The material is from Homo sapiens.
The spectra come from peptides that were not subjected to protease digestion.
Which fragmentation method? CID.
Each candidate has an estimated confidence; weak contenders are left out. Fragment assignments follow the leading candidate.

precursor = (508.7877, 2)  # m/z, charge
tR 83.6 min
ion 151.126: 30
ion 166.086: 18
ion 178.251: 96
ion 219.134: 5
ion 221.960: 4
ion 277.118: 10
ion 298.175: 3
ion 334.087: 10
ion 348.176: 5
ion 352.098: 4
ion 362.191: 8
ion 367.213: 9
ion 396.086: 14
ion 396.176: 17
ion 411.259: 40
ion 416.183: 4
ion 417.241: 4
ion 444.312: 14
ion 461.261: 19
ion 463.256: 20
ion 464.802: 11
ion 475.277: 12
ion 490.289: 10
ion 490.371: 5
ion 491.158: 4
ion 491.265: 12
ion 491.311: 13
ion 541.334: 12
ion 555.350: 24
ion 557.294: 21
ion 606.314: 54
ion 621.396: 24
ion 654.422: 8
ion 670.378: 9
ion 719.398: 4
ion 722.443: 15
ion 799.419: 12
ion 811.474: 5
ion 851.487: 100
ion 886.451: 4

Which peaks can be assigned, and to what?
166.09 -> y1 +F, 396.18 -> y3 +TE, 606.31 -> y5 +PI, 719.40 -> y6 +L, 298.18 -> b3 +SPI, 411.26 -> b4 +L, 621.40 -> b6 +PI, 722.44 -> b7 +T, 851.49 -> b8 +E, 277.12 -> y2-H2O

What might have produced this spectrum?
SPILPITEF
Assignment confidence: confident

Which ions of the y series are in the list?
y1, y3, y5 and y6.

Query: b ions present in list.
b3, b4, b6, b7 and b8.

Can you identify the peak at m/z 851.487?
That's b8 at m/z 851.487, in other words the first 8 residues (SPILPITE), charge 1+.

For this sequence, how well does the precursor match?
Referenced to the computed m/z of 508.7868, the error is +1.8 ppm.